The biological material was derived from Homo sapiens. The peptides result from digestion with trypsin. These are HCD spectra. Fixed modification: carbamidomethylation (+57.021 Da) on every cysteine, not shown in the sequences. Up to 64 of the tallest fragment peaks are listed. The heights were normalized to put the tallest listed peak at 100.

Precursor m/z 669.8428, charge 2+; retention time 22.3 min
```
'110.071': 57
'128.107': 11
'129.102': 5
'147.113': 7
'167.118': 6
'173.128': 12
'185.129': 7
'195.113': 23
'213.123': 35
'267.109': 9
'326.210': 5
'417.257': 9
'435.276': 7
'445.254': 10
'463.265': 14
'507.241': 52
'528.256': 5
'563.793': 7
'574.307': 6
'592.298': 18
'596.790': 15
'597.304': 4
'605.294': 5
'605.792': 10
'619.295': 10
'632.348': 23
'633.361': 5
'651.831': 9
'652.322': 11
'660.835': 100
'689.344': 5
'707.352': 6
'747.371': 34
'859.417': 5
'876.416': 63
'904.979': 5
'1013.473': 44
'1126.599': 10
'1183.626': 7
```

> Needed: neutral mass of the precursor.
From (m/z − 1.00728) × 2 we get 1337.671 Da.

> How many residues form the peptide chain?
Number of residues: 11.

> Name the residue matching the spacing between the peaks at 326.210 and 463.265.
With a residue mass of 137.059, histidine (H) matches the gap of 137.055.

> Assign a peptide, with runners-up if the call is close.
[Acetyl]-LGIHEDSQNRK
Estimated confidence: near certain

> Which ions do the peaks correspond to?
147.113 y_1+, 417.257 y_3+, 632.348 y_5+, 747.371 y_6+, 876.416 y_7+, 1013.473 y_8+, 507.241 y_8++, 213.123 b_2+, 326.210 b_3+, 463.265 b_4+, 596.790 b_10++, 129.102 y_1-H2O+, 195.113 b_2-H2O+, 445.254 b_4-H2O+, 128.107 a_1+, 185.129 a_2+, 660.835 p-H2O++, 267.109 internal-HE, 110.071 immonium H

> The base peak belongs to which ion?
You are looking at p-H2O++ at m/z 660.835, which corresponds to the whole peptide after loss of water.